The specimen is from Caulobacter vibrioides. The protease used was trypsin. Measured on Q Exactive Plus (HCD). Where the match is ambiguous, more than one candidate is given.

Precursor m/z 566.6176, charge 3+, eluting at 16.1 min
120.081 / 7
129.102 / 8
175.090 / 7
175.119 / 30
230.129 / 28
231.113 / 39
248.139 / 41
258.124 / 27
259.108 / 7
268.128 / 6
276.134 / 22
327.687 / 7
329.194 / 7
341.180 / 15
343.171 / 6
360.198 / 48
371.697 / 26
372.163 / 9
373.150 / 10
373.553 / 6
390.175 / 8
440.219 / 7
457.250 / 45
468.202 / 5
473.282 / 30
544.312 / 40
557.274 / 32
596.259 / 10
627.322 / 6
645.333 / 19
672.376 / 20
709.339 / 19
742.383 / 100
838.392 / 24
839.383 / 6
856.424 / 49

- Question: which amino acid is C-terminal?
  Arginine (R).

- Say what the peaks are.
  175.119 -> y1, 360.198 -> y3, 473.282 -> y4, 672.376 -> y6, 468.202 -> b4, 596.259 -> b5, 709.339 -> b6, 838.392 -> b7, 343.171 -> y3-NH3, 175.090 -> a2

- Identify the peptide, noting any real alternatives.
  1. AMQHQIESTQAIGQR [0.99]

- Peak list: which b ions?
  b4, b5, b6 and b7.

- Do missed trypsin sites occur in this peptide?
  No, none.

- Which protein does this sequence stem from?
  Intermediate filament-like cell shape determinant creS (creS, A0A0H3CD98), residues 27 to 41.